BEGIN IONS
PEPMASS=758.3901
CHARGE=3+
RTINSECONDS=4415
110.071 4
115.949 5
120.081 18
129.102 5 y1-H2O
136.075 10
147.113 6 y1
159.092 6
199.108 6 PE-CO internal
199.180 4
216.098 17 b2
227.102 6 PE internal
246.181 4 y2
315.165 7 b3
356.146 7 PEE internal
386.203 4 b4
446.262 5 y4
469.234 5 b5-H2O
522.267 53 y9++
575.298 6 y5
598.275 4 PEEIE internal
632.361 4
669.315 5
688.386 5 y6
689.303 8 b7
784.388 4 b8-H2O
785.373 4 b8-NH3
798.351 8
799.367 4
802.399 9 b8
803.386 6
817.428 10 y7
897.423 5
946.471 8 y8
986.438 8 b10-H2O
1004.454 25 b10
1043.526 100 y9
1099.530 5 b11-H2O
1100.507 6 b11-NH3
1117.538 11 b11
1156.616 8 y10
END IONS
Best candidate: TNVATSDLSDLLPEEIEAEVK [0.90]
Modifications: none
Elemental formula: C97H161N23O39
Mass error: +7.2 ppm
Bonds covered: 15 of 20
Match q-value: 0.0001
Neutral mass: 2272.148 Da
Residues the ladder does not order: T1-N2, T5-D7, S9-D10, A18-E19

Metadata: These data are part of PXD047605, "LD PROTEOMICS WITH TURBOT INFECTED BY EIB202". Sample organism: Scophthalmus maximus. Conditions of this sample: material: liver lipid droplets; time: 48 hours post-injection; treatment: PBS injection (control). Digestion protease: trypsin. MS/MS on Q Exactive HF, fragmentation by HCD.